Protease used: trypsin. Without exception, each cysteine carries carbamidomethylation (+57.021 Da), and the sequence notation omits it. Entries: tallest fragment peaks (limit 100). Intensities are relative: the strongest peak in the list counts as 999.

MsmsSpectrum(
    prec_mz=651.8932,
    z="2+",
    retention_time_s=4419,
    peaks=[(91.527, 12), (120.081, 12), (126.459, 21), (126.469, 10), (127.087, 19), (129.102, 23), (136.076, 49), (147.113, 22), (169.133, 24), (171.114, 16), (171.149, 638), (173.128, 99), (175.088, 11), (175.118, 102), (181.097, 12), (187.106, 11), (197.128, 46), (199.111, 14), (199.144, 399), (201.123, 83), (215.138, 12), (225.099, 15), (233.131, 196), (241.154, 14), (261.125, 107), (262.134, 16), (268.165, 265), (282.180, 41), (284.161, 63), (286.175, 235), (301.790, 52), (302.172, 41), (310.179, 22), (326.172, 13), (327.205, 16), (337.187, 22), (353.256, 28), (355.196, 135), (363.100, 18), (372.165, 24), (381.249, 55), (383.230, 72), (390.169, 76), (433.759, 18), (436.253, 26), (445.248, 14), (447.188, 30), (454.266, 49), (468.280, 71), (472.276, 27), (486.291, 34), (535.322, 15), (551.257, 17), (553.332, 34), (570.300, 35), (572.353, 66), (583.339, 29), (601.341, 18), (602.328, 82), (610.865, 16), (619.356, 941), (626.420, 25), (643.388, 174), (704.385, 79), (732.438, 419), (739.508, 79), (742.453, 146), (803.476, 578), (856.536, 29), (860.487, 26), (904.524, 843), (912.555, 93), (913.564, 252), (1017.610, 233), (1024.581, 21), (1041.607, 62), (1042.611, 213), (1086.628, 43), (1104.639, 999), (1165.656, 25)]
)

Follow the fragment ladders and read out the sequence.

Given a precursor m/z of 651.8932 and a charge of 2+, the neutral mass equals 1301.772 Da.

y series (read from the C-terminus; start 19.018, water plus a proton):
y1 175.118: +156.100 = R
y ion 619.356: +444.238 = a gap, left open
y ion 732.438: +113.082 = L/I
y ion 803.476: +71.038 = A
y ion 904.524: +101.048 = T
y ion 1017.610: +113.086 = L/I
y ion 1104.639: +87.029 = S
From: last y ion; to: whole peptide (MH+); difference: 198.14 = tentatively V + V

b ladder from the N-terminus, baseline proton = 1.007:
b2 199.144: +198.137 = tentatively V + V
b3 286.175: +87.031 = S

Partial sequence: [198.137 Da]SLTAL[444.238 Da]R. Leu and Ile weigh the same, so both are written L.

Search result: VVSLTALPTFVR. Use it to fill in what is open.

VV weighs 198.137, for the gap of 198.137.
PTFV weighs 444.237, for the gap of 444.238.
Whole peptide: calculated 1301.771 Da, measured 1301.772.

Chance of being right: 0.99
Assignments: 120.081 immonium F | 171.149 a2 | 173.128 internal SL-CO | 175.118 y1 | 187.106 internal VS | 197.128 internal LT-H2O | 199.144 b2 | 201.123 internal SL | 215.138 internal LT | 268.165 b3-H2O | 282.180 internal ALP | 284.161 internal SLT-H2O | 286.175 b3 | 302.172 internal SLT | 381.249 b4-H2O | 383.230 internal TALP | 553.332 b6-H2O | 601.341 y5-H2O | 602.328 y5-NH3 | 619.356 y5 | 732.438 y6 | 803.476 y7 | 904.524 y8 | 1017.610 y9 | 1086.628 y10-H2O | 1104.639 y10
Probable co-eluting peptide: M[Oxidation]LEGLVAGLLNR, 2+, precursor 651.37. Ions: 261.125 b2 | 390.169 b3 | 447.188 b4 | 572.353 y5 | 643.388 y6 | 742.453 y7 | 912.555 y9 | 1041.607 y10